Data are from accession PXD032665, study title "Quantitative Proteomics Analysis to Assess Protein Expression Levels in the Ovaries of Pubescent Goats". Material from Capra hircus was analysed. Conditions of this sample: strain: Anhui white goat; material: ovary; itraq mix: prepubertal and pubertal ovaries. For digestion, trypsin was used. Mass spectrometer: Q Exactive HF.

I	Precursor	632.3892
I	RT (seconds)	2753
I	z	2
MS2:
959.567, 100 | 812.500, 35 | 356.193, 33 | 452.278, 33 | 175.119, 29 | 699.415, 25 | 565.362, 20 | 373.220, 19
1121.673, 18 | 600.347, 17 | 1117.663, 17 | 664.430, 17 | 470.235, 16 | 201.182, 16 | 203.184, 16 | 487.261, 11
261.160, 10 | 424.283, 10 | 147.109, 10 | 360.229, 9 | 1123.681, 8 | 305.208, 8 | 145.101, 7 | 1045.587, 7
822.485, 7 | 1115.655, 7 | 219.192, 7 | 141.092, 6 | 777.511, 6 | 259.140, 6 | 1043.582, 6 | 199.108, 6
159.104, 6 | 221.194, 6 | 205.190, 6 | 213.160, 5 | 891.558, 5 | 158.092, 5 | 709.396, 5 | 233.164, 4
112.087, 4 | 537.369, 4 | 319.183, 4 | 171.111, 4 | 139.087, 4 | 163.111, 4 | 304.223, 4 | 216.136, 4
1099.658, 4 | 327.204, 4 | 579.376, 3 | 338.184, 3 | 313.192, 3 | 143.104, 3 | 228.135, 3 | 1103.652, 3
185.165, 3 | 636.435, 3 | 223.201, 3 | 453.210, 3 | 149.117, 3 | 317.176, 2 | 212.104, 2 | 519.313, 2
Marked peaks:
immonium R-NH3	112.087
y1-NH3	158.092
int PT-CO	171.111
y1	175.119
int IV-CO	185.165
int PT	199.108
int NP	212.104
int IV	213.160
int LN	228.135
y2-NH3	259.140
int VLN	327.204
y3-NH3	356.193
y3	373.220
a1	424.283
b1	452.278
y4-NH3	470.235
y4	487.261
a2	537.369
b2	565.362
y5	600.347
a3	636.435
b3	664.430
y6	699.415
b4	777.511
y7	812.500
b5	891.558
Likeliest peptide: [+304.2054]-FIVLNPTR, 99%
PTMs: an iTRAQ 8-plex tag on the N-terminus | Monoisotopic mass: 1262.7654 Da | Precursor mass error: -1.2 ppm | Bonds covered: 6 of 7 | Stretches of unproven order: P6-T7